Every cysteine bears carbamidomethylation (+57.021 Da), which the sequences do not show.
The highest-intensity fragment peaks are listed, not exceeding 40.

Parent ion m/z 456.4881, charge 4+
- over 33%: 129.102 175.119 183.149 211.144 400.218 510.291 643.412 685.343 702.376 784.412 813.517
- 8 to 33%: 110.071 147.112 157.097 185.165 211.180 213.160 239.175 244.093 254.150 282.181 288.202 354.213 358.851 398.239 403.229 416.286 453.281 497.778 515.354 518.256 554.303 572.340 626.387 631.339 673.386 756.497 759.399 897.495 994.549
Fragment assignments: y1 at 175.119 | y2 at 288.202 | y4 at 554.303 | y5 at 685.343 | y6 at 784.412 | y7 at 897.495 | y8 at 994.549 | y8²⁺ at 497.778 | b4 at 354.213 | b5 at 453.281 | y3-NH3 at 400.218 | PGV internal at 254.150 | H immonium at 110.071
Interpretation: KAPGVM[Oxidation]DNPLVMHQ[Deamidated]LR (95%)
Elemental formula: C78H131N23O23S2; Monoisotopic mass: 1821.9230 Da; Precursor mass error: +0.2 ppm; Bonds covered: 9 of 15; Source protein: Myosin-6 (MYH6, P13533); Organism: Homo sapiens

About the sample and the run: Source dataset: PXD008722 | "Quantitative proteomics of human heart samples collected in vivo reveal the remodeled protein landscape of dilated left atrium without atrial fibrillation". The specimen is from Homo sapiens. Conditions of this sample: material: right atrium biopsy; clinical group: mitral valve regurgitation; fraction: 10. The enzyme used for digestion was trypsin. Spectra were recorded on Q Exactive using HCD fragmentation.